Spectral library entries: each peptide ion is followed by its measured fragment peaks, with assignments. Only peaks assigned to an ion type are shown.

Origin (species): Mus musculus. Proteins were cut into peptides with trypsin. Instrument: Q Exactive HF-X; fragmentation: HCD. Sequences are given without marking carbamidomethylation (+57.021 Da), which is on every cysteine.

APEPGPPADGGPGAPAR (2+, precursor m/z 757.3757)
141.102,80 a2;
169.097,163 b2;
175.119,45 y1;
227.105,45 internal-PE;
252.136,42 internal-PGP;
280.130,40 b3-H2O;
298.140,113 b3;
343.210,126 y3;
452.215,51 b5;
531.771,401 y12(2+);
560.278,72 y13(2+);
608.808,999 y14(2+);
682.364,137 y8;
965.477,91 y11;
1062.535,109 y12;
1119.557,80 y13;
1216.618,211 y14;
1345.653,55 y15
Estimated probability: 99%

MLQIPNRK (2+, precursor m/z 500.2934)
101.071,232 immonium Q;
129.103,999 y1-H2O;
130.087,475 y1-NH3;
147.113,767 y1;
217.137,427 a2;
245.132,123 b2;
373.191,302 b3;
514.311,655 y4;
627.394,238 y5;
755.454,309 y6
Estimated probability: 99%

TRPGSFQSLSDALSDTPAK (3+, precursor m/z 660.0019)
101.072,352 immonium Q;
120.081,453 immonium F;
129.103,999 y1-H2O;
130.087,204 y1-NH3;
147.113,550 y1;
201.123,248 y2-NH3;
241.130,302 b2-NH3;
258.157,361 b2;
315.203,578 y3;
387.699,219 b7(2+);
416.251,301 y4;
422.207,416 b8-H2O(2+);
431.214,337 b8(2+);
478.753,217 b9-H2O(2+);
487.757,176 b9(2+);
531.276,301 y5;
618.310,794 y6;
624.306,184 b12(2+);
646.333,254 b6;
731.395,550 y7;
774.389,280 b7;
802.433,333 y8;
843.408,362 b8-H2O;
861.424,435 b8;
917.456,399 y9;
1004.490,848 y10;
1204.603,172 y12
Estimated probability: 99%